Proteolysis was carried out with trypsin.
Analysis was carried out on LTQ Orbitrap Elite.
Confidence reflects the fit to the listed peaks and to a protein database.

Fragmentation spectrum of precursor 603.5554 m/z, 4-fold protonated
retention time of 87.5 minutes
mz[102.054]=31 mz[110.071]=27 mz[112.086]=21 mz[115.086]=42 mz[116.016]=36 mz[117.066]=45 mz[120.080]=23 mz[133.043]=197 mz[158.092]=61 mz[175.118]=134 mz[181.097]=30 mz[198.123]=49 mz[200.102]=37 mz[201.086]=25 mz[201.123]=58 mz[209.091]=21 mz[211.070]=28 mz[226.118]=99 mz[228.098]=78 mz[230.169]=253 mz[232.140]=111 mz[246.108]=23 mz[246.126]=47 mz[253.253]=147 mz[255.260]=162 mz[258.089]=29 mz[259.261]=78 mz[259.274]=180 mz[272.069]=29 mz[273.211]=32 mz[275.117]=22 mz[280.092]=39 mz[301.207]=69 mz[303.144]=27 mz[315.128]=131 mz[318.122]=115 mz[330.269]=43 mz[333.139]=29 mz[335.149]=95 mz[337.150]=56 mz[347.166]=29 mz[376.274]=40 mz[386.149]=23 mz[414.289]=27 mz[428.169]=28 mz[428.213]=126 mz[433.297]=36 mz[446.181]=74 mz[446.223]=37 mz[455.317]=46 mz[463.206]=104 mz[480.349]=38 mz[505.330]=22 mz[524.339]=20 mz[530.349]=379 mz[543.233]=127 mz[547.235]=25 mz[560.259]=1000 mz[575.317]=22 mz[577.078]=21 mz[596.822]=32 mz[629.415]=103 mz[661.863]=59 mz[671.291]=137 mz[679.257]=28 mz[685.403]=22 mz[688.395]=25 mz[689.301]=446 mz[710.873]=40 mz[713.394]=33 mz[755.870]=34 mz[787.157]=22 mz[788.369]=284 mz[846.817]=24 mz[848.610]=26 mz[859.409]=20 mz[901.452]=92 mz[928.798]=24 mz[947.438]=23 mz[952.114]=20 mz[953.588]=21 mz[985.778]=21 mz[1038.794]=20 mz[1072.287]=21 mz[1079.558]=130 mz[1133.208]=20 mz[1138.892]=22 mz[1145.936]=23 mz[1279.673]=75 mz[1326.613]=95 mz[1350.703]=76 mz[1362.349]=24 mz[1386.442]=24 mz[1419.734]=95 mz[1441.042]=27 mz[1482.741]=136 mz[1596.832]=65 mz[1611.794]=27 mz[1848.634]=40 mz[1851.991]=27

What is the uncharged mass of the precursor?
M = (m/z − 1.00728) × 4 = 2410.192 Da.

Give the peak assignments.
| m/z | ion |
|---|---|
| 175.118 | y1 |
| 335.149 | y2 |
| 463.206 | y3 |
| 560.259 | y4 |
| 689.301 | y5 |
| 788.369 | y6 |
| 901.452 | y7 |
| 301.207 | b1 |
| 414.289 | b2 |
| 1079.558 | b7 |
| 596.822 | b8^2 |
| 1279.673 | b9 |
| 1350.703 | b10 |
| 755.870 | b11^2 |
| 158.092 | y1-17 |
| 318.122 | y2-17 |
| 446.181 | y3-17 |
| 543.233 | y4-17 |
| 671.291 | y5-18 |
| 713.394 | b4-17 |
| 273.211 | a1 |
| 198.123 | internal PQ-28 |
| 201.123 | internal LS |
| 226.118 | internal PQ |
| 386.149 | internal PQC(+57.02) |
| 102.054 | immonium E |
| 110.071 | immonium H |
| 112.086 | immonium R-17 |
| 133.043 | immonium C(cam) |
| 230.169 | tag ion |

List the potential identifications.
(+229.16)-AIC(+57.02)RPHDLSAC(+57.02)LVEPQC(+57.02)R
Probability correct: 0.99
Lower-ranked matches: nothing close

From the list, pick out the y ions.
y1, y2, y3, y4, y5, y6 and y7.